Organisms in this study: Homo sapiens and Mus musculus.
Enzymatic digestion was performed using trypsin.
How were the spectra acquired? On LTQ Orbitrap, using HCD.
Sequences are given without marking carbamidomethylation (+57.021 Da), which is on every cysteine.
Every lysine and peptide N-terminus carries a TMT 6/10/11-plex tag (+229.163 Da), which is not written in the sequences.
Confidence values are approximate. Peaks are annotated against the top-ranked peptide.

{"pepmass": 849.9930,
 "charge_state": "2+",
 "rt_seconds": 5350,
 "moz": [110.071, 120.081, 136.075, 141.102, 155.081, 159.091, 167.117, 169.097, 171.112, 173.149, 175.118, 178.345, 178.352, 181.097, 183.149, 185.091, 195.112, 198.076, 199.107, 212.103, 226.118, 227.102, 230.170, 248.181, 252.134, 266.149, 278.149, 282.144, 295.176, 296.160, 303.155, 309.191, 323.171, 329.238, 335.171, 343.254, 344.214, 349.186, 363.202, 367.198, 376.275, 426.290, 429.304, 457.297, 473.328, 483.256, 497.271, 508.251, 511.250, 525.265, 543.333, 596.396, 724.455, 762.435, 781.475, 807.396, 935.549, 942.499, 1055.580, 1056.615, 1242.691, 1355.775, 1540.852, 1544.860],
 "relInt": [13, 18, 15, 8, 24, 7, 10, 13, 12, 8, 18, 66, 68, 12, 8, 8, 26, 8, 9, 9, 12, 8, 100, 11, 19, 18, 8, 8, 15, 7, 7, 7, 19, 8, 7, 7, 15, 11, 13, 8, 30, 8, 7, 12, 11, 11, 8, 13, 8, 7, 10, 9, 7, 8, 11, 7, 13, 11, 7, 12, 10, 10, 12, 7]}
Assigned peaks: 175.118 [y1 +R], 1056.615 [y11], 1242.691 [y12 +W], 1355.775 [y13 +L], 344.214 [b1 +N], 457.297 [b2 +L], 942.499 [b7], 1055.580 [b8 +L], 429.304 [a2], 159.091 [immonium W], 230.170 [tag ion]
First choice: NLWGGQGLLGVSIR, high, 85%
Modified residues: only the fixed ones | Calculated monoisotopic mass: 1697.9780 Da | Share of listed intensity explained: 23% | Bonds covered: 6 of 13 | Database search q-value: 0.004 | Neutral mass: 1697.971 Da | Residues whose order the peaks leave open: G4-G7, L9-I13